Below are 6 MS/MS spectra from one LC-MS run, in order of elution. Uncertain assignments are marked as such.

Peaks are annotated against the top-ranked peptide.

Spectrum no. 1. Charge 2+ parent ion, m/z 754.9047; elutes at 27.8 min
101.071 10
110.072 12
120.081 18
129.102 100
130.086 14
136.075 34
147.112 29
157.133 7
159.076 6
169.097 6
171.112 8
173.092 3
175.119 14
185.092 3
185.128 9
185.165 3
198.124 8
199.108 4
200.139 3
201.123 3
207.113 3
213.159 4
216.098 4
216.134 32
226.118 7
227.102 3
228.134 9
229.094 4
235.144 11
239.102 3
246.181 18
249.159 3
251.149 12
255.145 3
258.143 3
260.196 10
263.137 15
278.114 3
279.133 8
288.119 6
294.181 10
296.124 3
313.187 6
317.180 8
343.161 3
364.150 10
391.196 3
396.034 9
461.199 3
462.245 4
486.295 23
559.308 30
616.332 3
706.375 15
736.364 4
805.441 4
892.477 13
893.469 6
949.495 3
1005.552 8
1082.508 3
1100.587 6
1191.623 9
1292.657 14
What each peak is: {"y1": 147.112, "y2": 246.181, "y5": 559.308, "y6": 706.375, "y7": 805.441, "y8": 892.477, "y9": 1005.552, "y11": 1191.623, "y12": 1292.657, "b2": 216.134, "b3": 317.180, "b6": 616.332, "b9": 949.495, "y1-H2O": 129.102, "y1-NH3": 130.086, "b2-H2O": 198.124, "b2-NH3": 199.108, "int. TGE": 288.119, "int. FPSE": 461.199, "imm. F": 120.081}
Proposed peptide: SKTGELSVFPSEVK isolated at M+1
Certainty: 99%

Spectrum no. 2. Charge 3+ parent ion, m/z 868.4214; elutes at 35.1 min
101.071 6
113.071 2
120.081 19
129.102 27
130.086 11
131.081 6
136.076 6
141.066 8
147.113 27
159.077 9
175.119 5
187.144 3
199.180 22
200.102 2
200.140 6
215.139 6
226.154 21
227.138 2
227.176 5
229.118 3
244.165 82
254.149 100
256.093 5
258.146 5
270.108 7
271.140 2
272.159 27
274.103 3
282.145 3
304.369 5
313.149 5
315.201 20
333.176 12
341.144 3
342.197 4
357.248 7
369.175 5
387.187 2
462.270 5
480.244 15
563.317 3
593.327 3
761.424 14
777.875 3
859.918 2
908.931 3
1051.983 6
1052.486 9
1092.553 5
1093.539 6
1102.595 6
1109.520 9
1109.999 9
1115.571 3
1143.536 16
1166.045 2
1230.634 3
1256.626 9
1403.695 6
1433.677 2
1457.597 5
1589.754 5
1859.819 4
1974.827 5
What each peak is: {"y1": 147.113, "y2": 244.165, "y3": 315.201, "y4": 462.270, "y5": 563.317, "y7": 761.424, "y10": 1102.595, "y14++": 777.875, "y16++": 908.931, "y19++": 1051.983, "y21++": 1166.045, "b2": 159.077, "b3": 272.159, "y1-H2O": 129.102, "y1-NH3": 130.086, "y2-H2O": 226.154, "y2-NH3": 227.138, "b2-H2O": 141.066, "b3-H2O": 254.149, "a2": 131.081, "int. TL-CO": 187.144, "int. LI-CO": 199.180, "int. TL": 215.139, "int. LI": 227.176, "int. ID": 229.118, "int. DGT-H2O": 256.093, "int. DGT": 274.103, "int. IDGT": 387.187, "imm. Q": 101.071, "imm. F": 120.081, "imm. Y": 136.076, "y19++ iso1": 1052.486}
Proposed peptide: GTLIDGTQFDSSYDRGQPTTFAPK isolated at M+1
Certainty: 99%

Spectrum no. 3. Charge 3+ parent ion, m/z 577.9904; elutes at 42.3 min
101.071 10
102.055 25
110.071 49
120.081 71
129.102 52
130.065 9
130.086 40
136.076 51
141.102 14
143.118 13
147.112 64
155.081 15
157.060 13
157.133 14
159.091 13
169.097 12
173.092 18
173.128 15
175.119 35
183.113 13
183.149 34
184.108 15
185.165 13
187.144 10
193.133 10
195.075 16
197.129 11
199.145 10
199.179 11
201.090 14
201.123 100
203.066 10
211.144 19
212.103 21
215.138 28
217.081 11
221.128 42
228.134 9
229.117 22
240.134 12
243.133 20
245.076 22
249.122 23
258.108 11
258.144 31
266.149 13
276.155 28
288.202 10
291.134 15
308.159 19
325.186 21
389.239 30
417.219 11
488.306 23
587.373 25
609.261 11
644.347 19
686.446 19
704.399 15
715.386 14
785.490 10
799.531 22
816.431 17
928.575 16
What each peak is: none made
Proposed peptide: unidentified

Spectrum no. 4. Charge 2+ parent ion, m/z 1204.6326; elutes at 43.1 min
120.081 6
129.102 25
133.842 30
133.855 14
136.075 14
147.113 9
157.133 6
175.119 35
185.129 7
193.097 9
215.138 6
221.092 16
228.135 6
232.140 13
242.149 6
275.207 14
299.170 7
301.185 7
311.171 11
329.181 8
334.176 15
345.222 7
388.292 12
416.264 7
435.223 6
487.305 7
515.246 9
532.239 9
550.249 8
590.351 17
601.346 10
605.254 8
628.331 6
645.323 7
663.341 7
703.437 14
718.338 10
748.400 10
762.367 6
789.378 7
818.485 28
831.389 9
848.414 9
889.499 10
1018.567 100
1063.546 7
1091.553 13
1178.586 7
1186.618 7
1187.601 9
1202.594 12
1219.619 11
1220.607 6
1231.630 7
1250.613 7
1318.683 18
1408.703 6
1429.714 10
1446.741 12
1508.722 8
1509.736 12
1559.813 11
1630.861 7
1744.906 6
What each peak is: {"y1": 147.113, "y2": 275.207, "y3": 388.292, "y5": 590.351, "y6": 703.437, "y8": 889.499, "y10": 1091.553, "y11": 1219.619, "y12": 1318.683, "y13": 1446.741, "y14": 1559.813, "y15": 1630.861, "y16": 1744.906, "b2": 221.092, "b3": 334.176, "b4": 435.223, "b5": 550.249, "b8": 848.414, "y1-H2O": 129.102, "y11-NH3": 1202.594, "y13-NH3": 1429.714, "b5-H2O": 532.239, "b6-H2O": 645.323, "b8-NH3": 831.389, "a2": 193.097, "int. LNA": 299.170, "imm. Y": 136.075}
Proposed peptide: GYLTDLNALQVQSDADISDIKK isolated at M+1
Certainty: 90%

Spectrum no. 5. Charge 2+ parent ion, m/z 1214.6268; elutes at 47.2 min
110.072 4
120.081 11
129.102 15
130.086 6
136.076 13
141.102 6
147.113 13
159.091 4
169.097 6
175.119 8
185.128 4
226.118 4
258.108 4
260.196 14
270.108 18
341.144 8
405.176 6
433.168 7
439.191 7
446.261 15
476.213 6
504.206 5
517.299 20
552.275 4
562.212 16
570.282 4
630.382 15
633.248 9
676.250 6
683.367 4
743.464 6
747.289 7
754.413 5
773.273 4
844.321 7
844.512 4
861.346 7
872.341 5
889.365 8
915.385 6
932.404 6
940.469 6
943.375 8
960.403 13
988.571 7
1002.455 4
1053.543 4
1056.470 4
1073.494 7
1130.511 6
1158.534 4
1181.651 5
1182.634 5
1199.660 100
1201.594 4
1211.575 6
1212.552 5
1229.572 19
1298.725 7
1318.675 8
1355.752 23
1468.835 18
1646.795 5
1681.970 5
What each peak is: {"y1": 147.113, "y2": 260.196, "y4": 446.261, "y5": 517.299, "y6": 630.382, "y7": 743.464, "y8": 844.512, "y10": 988.571, "y12": 1199.660, "y13": 1298.725, "y14": 1355.752, "y15": 1468.835, "b2": 169.097, "b3": 226.118, "b4": 341.144, "b5": 504.206, "b6": 633.248, "b7": 747.289, "b9": 861.346, "b10": 960.403, "b11": 1073.494, "b12": 1130.511, "b13": 1229.572, "y1-H2O": 129.102, "y1-NH3": 130.086, "y12-H2O": 1181.651, "y12-NH3": 1182.634, "b9-NH3": 844.321, "b10-NH3": 943.375, "b11-NH3": 1056.470, "b13-H2O": 1211.575, "b13-NH3": 1212.552, "a2": 141.102, "a5": 476.213, "a10": 932.404, "int. LA": 185.128, "int. AGE": 258.108, "int. PGD": 270.108, "int. PGDY": 433.168, "int. PGDYE": 562.212, "imm. Y": 136.076}
Proposed peptide: APGDYENGGVLGVPNGSTLLAGELK
Certainty: 75%
Close rivals: other, 25%

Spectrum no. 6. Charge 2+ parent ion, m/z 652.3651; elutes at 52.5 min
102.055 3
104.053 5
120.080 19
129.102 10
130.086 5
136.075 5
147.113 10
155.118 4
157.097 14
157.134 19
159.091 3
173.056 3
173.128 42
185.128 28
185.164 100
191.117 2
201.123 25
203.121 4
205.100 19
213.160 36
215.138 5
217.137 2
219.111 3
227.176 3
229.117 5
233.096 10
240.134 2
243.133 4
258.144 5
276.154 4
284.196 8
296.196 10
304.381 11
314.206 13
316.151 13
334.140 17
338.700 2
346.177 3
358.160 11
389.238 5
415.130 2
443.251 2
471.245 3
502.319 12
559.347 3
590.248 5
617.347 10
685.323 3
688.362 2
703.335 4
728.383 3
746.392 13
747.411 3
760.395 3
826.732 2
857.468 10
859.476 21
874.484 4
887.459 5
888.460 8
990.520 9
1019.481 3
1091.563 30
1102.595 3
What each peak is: none made
Proposed peptide: unknown

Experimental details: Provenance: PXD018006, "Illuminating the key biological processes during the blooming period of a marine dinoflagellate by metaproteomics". Sample source (organism): Prorocentrum donghaiense. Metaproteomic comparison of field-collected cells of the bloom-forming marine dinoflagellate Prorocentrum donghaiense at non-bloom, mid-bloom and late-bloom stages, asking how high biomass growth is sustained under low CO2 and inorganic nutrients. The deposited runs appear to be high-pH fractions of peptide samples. Conditions of this sample: material: cells (field phytoplankton); setting: coastal sea, dinoflagellate bloom area; extract: tryptic peptides, high-pH reversed-phase fraction. The sample was digested using trypsin. Acquired on Q Exactive HF with HCD.